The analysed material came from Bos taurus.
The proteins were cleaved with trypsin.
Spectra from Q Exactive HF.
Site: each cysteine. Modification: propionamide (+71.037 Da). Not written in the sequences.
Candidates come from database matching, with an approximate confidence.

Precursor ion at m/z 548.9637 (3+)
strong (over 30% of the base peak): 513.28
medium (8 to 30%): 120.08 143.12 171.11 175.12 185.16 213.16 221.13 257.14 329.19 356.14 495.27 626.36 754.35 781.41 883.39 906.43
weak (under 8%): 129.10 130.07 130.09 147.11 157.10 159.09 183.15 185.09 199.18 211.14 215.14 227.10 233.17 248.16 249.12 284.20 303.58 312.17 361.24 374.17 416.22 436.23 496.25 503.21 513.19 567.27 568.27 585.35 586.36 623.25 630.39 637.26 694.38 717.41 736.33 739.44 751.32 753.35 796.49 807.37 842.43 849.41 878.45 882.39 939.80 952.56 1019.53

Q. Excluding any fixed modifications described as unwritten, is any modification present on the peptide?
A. Reportable modification: yes; oxidation on M6.

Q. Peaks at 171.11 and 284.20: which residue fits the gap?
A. gap=113.09; residue=leucine or isoleucine (L/I); residue mass=113.08

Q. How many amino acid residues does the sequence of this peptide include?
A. 16 residues.

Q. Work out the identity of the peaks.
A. 175.12 y1+ +R; 329.19 y3+ +PG; 416.22 y4+ +S; 513.28 y5+ +P; 257.14 y5++; 626.36 y6+ +L; 739.44 y7+ +L; 952.56 y10+ +GGV; 171.11 b2+ +AV; 284.20 b3+ +I; 807.37 b8+; 906.43 b9+ +V; 1019.53 b10+ +L; 312.17 y3-NH3+; 495.27 y5-H2O+; 496.25 y5-NH3+; 143.12 a2+; 878.45 a9+; 129.10 int GV-CO; 157.10 int GV; 183.15 int LP-CO; 185.09 int PS; 211.14 int LP; 120.08 imm. F

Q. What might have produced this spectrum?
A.
1. AVIFDM(+15.99)GGVLLPSPGR (confidence 99%)
Likely co-fragmented peptide: VLEWMFNR (2+, m/z 547.78): 213.16 b2+; 436.23 y3+; 567.27 y4+; 753.35 y5+; 882.39 y6+